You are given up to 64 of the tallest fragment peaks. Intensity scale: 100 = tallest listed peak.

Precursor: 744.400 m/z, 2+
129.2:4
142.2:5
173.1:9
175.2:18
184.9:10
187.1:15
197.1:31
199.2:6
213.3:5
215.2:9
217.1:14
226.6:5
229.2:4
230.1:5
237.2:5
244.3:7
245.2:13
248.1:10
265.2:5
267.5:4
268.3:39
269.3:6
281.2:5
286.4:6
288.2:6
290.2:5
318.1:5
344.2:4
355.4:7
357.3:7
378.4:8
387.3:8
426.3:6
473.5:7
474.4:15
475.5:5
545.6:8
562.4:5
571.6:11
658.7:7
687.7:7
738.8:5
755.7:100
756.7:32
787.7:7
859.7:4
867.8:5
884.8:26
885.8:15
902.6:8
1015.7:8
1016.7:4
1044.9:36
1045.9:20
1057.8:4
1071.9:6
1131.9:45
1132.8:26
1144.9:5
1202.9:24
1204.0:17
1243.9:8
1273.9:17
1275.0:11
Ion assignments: 175.2 [y1] | 387.3 [y3] | 474.4 [y4] | 545.6 [y5] | 658.7 [y6] | 755.7 [y7] | 884.8 [y8] | 1044.9 [y9] | 1131.9 [y10] | 1202.9 [y11] | 1273.9 [y12] | 215.2 [b2] | 286.4 [b3] | 357.3 [b4] | 738.8 [y7-NH3] | 867.8 [y8-NH3] | 197.1 [b2-H2O] | 268.3 [b3-H2O] | 426.3 [b5-H2O] | 187.1 [a2] | 475.5 [y4 iso1] | 756.7 [y7 iso1] | 885.8 [y8 iso1] | 1045.9 [y9 iso1] | 1132.8 [y10 iso1] | 1204.0 [y11 iso1] | 1275.0 [y12 iso1]
Call: LTAASC[Carbamidomethyl]EPLASVLR, 99%
Elemental formula: C63H110N18O21S; Calculated mass: 1486.7814 Da; Explained intensity: 70%; Cleavages seen: 11 of 13; Residues the ladder does not order: L1-T2, V12-L13

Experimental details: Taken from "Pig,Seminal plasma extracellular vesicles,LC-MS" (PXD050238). The sample comes from Sus scrofa domesticus. Recorded for this sample: strain: Yorkshire; material: seminal plasma extracellular vesicles; extract: ultracentrifugation-isolated vesicles, urea lysis, FASP trypsin digest. Proteolytic enzyme: trypsin. Mass spectrometer: Orbitrap Fusion. Fragmentation method: HCD. Fragment masses are of low resolution, good to about 0.5 m/z.